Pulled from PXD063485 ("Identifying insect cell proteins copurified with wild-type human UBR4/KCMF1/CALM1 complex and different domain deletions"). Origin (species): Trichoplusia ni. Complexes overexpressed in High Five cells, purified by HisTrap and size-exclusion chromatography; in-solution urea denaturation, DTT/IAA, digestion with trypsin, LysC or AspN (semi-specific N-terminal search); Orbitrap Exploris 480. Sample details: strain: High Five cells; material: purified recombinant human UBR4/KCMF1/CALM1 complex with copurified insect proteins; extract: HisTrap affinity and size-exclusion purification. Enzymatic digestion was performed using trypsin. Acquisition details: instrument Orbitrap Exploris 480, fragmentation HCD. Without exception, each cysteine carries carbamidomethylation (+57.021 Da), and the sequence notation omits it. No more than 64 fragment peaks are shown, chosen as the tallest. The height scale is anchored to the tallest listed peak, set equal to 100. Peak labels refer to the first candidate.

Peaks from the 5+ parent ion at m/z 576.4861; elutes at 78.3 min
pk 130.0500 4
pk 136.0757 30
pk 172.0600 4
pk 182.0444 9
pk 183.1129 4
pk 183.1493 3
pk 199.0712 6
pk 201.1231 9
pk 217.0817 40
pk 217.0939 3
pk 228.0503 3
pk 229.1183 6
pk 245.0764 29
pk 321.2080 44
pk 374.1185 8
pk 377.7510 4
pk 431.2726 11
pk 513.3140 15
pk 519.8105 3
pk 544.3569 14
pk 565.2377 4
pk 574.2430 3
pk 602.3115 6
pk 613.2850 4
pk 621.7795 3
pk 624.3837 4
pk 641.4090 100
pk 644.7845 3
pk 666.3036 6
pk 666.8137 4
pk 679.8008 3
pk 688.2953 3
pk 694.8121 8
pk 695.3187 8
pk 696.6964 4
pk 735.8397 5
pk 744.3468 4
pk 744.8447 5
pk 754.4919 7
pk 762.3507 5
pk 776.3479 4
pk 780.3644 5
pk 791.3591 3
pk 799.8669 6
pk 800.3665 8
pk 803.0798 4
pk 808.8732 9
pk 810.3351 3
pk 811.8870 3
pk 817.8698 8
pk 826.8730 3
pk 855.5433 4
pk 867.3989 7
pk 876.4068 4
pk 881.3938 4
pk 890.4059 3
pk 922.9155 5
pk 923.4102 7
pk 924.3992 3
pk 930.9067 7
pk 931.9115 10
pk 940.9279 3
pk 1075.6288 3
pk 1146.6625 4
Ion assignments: 431.2726 (y3 +QRK), 544.3569 (y4 +L), 641.4090 (y5 +P), 321.2080 (y5++), 754.4919 (y6 +L), 377.7510 (y6++), 855.5433 (y7 +T), 1075.6288 (y9 +GY), 1146.6625 (y10 +A), 245.0764 (b2 +N[+0.9840]E), 374.1185 (b3 +E), 810.3351 (b14++), 930.9067 (b17++ +LAG), 624.3837 (y5-NH3), 228.0503 (b2-NH3), 217.0817 (a2), 183.1129 (int SL-H2O), 201.1231 (int SL), 229.1183 (int EV), 136.0757 (imm. Y)
ID: N[+0.9840]EEVYGVHSTYDHSLAGYTLPLQRK
ID confidence: strong, 85%
Monoisotopic mass: 2877.3933 Da; Bonds covered: 11 of 24; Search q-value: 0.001